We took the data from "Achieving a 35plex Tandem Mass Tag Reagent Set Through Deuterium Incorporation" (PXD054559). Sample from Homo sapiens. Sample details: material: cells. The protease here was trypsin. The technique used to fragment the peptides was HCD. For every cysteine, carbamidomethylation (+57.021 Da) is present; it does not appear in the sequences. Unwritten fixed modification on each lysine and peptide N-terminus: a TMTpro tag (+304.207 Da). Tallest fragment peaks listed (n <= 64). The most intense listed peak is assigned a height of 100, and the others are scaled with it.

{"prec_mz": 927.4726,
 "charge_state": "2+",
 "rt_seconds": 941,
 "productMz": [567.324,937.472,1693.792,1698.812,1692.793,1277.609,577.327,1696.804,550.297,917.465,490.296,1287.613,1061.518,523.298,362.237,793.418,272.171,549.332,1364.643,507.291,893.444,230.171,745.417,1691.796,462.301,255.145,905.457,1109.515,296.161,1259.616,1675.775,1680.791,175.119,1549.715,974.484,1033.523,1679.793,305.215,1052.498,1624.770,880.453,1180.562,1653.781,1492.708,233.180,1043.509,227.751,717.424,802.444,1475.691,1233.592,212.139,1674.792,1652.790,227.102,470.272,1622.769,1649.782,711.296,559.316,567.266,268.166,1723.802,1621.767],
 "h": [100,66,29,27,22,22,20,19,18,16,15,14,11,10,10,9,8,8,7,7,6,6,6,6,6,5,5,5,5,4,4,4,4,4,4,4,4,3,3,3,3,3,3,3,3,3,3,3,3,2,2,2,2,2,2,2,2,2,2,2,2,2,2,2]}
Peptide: GQSPAGDGSPEPPTPR, 99%
PTMs: only the fixed ones | Chemical formula: C72[13C]7H125N21[15N]2O28 | Calculated mass: 1852.9240 Da | Intensity explained: 68% | Bond coverage: 13 of 15 | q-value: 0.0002 | Taxon: Homo sapiens | Neutral mass: 1852.931 Da
Fragment ions: 175.119 [y1 +R] | 272.171 [y2 +P] | 470.272 [y4 +PT] | 567.324 [y5 +P] | 793.418 [y7 +PE] | 880.453 [y8 +S] | 937.472 [y9 +G] | 1052.498 [y10 +D] | 1109.515 [y11 +G] | 1180.562 [y12 +A] | 1277.609 [y13 +P] | 1364.643 [y14 +S] | 1492.708 [y15 +Q] | 362.237 [b1 +G] | 490.296 [b2 +Q] | 577.327 [b3 +S] | 745.417 [b5 +PA] | 802.444 [b6 +G] | 917.465 [b7 +D] | 974.484 [b8 +G] | 1061.518 [b9 +S] | 1287.613 [b11 +PE] | 255.145 [y2-NH3] | 550.297 [y5-NH3] | 1475.691 [y15-NH3] | 559.316 [b3-H2O] | 1043.509 [b9-H2O] | 462.301 [a2] | 549.332 [a3] | 717.424 [a5] | 1033.523 [a9] | 1259.616 [a11] | 227.102 [int(PE)] | 296.161 [int(PPT)] | 305.215 [whole tag]